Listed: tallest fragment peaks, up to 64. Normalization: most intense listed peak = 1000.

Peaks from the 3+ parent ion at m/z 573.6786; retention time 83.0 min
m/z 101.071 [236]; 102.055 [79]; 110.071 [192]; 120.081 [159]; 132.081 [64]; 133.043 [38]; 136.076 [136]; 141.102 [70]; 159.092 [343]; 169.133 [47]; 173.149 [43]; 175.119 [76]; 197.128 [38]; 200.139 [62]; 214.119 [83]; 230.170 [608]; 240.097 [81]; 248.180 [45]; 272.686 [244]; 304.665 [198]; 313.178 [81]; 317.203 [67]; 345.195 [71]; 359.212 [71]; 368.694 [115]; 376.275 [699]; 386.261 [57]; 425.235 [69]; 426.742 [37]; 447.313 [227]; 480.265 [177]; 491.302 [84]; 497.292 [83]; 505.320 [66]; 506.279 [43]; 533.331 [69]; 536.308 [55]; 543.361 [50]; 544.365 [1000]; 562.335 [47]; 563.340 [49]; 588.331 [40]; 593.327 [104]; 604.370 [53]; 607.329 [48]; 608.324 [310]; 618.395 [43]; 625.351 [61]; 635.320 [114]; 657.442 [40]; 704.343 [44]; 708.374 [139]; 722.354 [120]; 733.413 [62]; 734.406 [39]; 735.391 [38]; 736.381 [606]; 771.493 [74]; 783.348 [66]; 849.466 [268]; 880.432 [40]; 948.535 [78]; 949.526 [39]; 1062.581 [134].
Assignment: (tmt)-SYQQIVNIPAK(tmt)
Estimated confidence: 99%
Modifications: a TMT 6/10/11-plex tag on the N-terminus and a TMT 6/10/11-plex tag on K11 | Formula: C73[13C]8H133N17[15N]2O21 | Monoisotopic mass: 1718.0133 Da | Error: +0.4 ppm | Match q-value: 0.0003 | Protein: Complement C3 (C3, A0A8C0NYP3) | Residues: 931-941 | Species: Canis lupus | Measured neutral mass: 1718.014 Da
Marked peaks: {"y3+": 544.365, "y1+": 376.275, "whole tag": 230.170, "b4+": 736.381, "b3+": 608.324, "b5+": 849.466, "y3++": 272.686, "imm(Q)": 101.071, "y2+": 447.313, "b2+": 480.265, "imm(Y)": 136.076, "b7+": 1062.581, "int(VN)": 214.119, "b6+": 948.535, "y5+": 771.493, "b1+": 317.203}

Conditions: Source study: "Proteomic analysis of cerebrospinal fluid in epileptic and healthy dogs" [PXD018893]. The sample was taken from Canis lupus familiaris. Cerebrospinal fluid proteomes of healthy dogs, dogs with idiopathic epilepsy with or without antiepileptic medication, and dogs with seizures due to structural brain abnormalities were compared. Individual samples were TMT-labelled and multiplexed with a pooled internal standard. Sample details: material: cerebrospinal fluid. The proteins had been digested by trypsin. Instrument used: Q Exactive Plus.